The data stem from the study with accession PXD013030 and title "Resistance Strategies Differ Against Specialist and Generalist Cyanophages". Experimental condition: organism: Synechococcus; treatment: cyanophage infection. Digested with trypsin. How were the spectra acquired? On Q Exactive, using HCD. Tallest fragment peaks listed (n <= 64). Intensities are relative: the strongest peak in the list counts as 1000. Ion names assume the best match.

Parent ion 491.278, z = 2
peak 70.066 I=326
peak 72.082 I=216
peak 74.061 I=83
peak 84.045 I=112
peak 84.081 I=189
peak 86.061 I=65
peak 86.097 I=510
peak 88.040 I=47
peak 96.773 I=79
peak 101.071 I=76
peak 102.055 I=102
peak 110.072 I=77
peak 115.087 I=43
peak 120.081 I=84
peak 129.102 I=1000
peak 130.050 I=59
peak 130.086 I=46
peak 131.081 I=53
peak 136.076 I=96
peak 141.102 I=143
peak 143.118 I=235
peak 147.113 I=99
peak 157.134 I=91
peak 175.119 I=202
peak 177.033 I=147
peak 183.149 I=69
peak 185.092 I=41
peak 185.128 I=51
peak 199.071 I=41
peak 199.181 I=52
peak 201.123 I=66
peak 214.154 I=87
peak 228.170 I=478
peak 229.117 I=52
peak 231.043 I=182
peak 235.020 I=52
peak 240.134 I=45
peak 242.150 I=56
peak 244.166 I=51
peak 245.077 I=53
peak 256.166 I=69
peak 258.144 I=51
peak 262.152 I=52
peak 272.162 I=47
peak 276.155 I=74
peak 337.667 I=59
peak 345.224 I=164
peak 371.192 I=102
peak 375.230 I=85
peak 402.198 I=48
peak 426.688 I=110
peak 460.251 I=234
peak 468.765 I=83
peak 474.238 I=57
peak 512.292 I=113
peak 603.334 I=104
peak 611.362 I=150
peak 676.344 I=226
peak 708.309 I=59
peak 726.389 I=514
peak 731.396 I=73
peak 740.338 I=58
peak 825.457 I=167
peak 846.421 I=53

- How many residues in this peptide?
  8 residues long.

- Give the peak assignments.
  175.119 (y1 +R) | 262.152 (y2 +S) | 375.230 (y3 +I) | 512.292 (y4 +H) | 611.362 (y5 +V) | 726.389 (y6 +D) | 825.457 (y7 +V) | 256.166 (b2 +(+57.02)-VV) | 371.192 (b3 +D) | 129.102 (a1) | 228.170 (a2) | 201.123 (int IS) | 72.082 (imm(V)) | 86.097 (imm(L/I)) | 88.040 (imm(D)) | 110.072 (imm(H))

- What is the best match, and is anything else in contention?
  (+57.02)-VVDVHISR (prob. 85%) / another sequence or form (prob. 15%)

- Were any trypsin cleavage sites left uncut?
  There are none.